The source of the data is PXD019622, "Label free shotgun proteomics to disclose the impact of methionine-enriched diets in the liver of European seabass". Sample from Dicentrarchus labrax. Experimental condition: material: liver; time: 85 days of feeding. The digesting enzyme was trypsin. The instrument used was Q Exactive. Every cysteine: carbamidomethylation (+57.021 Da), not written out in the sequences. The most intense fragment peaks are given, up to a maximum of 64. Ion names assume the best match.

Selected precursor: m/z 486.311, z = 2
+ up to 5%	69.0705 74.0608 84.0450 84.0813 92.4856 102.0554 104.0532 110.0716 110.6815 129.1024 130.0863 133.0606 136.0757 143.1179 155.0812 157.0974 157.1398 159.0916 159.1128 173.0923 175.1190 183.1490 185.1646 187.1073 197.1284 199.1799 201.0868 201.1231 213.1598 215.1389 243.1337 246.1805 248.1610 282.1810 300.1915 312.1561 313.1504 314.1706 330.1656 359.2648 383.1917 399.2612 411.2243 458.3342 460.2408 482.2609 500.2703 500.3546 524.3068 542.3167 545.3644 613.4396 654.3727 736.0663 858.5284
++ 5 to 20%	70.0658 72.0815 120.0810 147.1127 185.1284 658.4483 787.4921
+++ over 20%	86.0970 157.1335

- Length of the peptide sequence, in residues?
  It contains 9 residues.

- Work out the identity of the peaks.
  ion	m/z
y1	147.1127
y2	246.1805
y3	359.2648
y4	458.3342
y5	545.3644
y6	658.4483
y7	787.4921
y8	858.5284
b2	185.1284
b3	314.1706
y1-H2O	129.1024
y1-NH3	130.0863
a2	157.1335
internal SV-CO	159.1128
internal AE-CO	173.0923
internal VL-CO	185.1646
internal SV	187.1073
internal AE	201.0868
internal LS	201.1231
internal VL	213.1598
internal EL-CO	215.1389
internal EL	243.1337
internal LSV-H2O	282.1810
internal LSV	300.1915
internal ELS-H2O	312.1561
internal ELS	330.1656
internal SVLV	399.2612
V immonium	72.0815
E-H2O immonium	84.0450
K-NH3 immonium	84.0813
L/I immonium	86.0970
E immonium	102.0554

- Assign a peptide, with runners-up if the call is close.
  IAELSVLVK
Posterior probability: 0.99

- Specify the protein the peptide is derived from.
  Soluble scavenger receptor cysteine-rich domain-containing protein SSC5D (LOC127367859, A0A8C4EB76), residues 1037 to 1045.